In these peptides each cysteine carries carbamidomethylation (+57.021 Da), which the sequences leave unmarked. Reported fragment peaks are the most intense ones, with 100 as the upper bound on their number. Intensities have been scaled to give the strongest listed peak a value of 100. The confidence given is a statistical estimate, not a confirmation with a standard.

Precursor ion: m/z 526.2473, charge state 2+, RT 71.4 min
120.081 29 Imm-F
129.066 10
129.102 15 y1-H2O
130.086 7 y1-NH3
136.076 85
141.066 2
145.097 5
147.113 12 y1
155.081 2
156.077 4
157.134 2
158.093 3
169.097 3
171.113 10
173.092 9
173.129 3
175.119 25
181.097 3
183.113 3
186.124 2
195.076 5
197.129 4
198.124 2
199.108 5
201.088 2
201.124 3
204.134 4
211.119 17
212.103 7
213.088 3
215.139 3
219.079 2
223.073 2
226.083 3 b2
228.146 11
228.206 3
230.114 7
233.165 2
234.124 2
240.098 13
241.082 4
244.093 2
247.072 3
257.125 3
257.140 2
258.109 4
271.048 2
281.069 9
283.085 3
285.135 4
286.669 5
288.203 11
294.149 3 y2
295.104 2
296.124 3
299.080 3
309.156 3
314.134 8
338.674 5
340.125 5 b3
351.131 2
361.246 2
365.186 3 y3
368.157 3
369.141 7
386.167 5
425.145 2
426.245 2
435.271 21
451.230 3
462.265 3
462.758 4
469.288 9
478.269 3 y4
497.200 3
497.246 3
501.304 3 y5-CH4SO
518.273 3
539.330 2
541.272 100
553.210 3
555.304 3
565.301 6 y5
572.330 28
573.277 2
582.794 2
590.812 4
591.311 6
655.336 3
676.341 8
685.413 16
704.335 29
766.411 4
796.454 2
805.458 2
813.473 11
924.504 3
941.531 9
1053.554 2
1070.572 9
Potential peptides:
1. [Gln->pyro-Glu]-QNNFSLAM[Oxidation]K: 90%
Molecular formula: C45H70N12O15S | Precursor error: -0.4 ppm | Share of listed intensity explained: 12% | Cleavages seen: 7 of 8 | Protein: DNA-dependent protein kinase catalytic subunit (PRKDC, P78527) | Residues: 3249-3257 | Species: Homo sapiens | Measured neutral mass: 1050.480 Da
Further peaks fit a co-eluting peptide: ARPTDYPTQEQQLHFIR (4+, m/z 525.77): y1 175.119, b2 228.146, y2 288.203, b4 426.245, y3 435.271, b5 541.272, y4 572.330, y5 685.413, b6 704.335, y6 813.473, y7 941.531, y8 1070.572

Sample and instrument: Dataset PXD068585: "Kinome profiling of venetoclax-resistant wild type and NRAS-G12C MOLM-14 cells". Organism of origin: Homo sapiens. Conditions of this sample: strain: MOLM-14; material: cells; genotype: NRAS G12C; extract: multiplexed kinase inhibitor bead enrichment. The protease here was trypsin. Spectra were acquired by HCD fragmentation; the instrument was Q Exactive HF.